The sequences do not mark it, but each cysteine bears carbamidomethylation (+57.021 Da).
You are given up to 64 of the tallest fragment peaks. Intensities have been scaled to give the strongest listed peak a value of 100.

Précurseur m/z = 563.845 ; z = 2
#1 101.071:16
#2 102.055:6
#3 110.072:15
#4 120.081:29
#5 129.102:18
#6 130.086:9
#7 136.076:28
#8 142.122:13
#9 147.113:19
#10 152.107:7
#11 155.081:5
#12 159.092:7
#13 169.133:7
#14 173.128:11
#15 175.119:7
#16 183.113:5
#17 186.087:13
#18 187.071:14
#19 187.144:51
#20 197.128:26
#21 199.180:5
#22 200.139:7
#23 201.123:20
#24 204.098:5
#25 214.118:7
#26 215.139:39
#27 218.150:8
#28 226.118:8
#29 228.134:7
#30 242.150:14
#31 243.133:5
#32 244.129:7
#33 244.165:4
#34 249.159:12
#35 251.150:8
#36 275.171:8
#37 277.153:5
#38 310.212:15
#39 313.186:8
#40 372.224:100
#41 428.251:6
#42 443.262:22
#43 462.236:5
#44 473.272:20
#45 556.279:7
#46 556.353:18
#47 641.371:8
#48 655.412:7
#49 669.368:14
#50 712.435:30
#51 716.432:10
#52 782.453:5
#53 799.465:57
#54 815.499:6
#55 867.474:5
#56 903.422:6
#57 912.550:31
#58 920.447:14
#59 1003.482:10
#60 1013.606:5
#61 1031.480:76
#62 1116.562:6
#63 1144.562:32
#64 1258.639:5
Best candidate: LTLSGVLAPGAK
Est. probability: 99%
Modified residues: none; Elemental formula: C51H91N13O15; Calculated mass: 1125.6758 Da; Explained intensity: 49%; Bonds covered: 10 of 11; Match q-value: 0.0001; Protein: Apolipoprotein B-100 (apoba, A0A8N7T7N7); Species: Danio rerio
Ion assignments:
372.22 → y4
799.47 → y9
187.14 → a2
215.14 → b2
912.55 → y10
712.44 → y8
197.13 → b2-H2O
443.26 → y5
201.12 → y2-NH3
147.11 → y1
129.10 → y1-H2O
310.21 → b3-H2O
130.09 → y1-NH3
226.12 → internal APG
275.17 → y3
218.15 → y2
655.41 → y7
244.13 → internal SGV
200.14 → y2-H2O
1013.61 → y11
155.08 → internal PG

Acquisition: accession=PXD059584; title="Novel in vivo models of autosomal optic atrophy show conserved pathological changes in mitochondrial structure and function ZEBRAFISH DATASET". The sample comes from Danio rerio. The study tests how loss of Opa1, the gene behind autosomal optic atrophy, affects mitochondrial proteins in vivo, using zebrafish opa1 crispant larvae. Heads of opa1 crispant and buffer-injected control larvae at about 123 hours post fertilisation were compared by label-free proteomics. Sample conditions: material: larval heads. The digestion used trypsin. Instrument for these spectra: Q Exactive. The peak lists were processed by MaxQuant, which moves fragments of known charge to their 1+ m/z.